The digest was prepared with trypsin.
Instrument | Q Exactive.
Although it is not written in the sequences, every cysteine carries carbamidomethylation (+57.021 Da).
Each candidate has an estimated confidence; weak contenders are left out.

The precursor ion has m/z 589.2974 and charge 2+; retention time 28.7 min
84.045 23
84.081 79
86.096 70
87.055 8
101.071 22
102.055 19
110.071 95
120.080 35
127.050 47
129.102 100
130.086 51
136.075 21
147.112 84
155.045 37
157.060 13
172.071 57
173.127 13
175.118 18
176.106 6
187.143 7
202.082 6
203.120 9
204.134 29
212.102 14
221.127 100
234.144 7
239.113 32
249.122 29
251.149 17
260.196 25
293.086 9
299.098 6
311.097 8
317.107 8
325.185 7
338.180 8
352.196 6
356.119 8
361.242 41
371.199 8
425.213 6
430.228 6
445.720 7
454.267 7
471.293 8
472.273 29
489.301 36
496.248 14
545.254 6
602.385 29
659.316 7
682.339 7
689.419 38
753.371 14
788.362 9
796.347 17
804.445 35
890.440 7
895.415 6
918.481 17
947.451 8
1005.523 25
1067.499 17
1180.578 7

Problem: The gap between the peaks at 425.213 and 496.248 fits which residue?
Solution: gap=71.035; residue=alanine (A); residue mass=71.037

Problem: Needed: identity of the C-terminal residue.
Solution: Lysine (K).

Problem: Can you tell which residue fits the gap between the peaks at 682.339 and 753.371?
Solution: A residue mass of 71.037, that of alanine (A), matches the observed gap of 71.032.

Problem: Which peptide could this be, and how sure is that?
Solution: SSLHAYESVGK
Probability correct: 0.95

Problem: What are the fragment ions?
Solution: y1-H2O 129.102, H immonium 110.071, y1 147.112, K-NH3 immonium 84.081, L/I immonium 86.096, y1-NH3 130.086, y2 204.134, E-H2O immonium 84.045, Y immonium 136.075, E immonium 102.055, b5 496.248, y7 753.371, b2-H2O 157.060, b7 788.362, internal SLH 338.180, y8^2 445.720, y8 890.440, y6 682.339, b6 659.316, b4 425.213
Likely also present: GNSNDSIQTIK (2+, m/z 588.80): b2 172.071, y2 260.196, y3 361.242, y4 489.301, y5 602.385, y6 689.419, y7 804.445, y8 918.481, y9 1005.523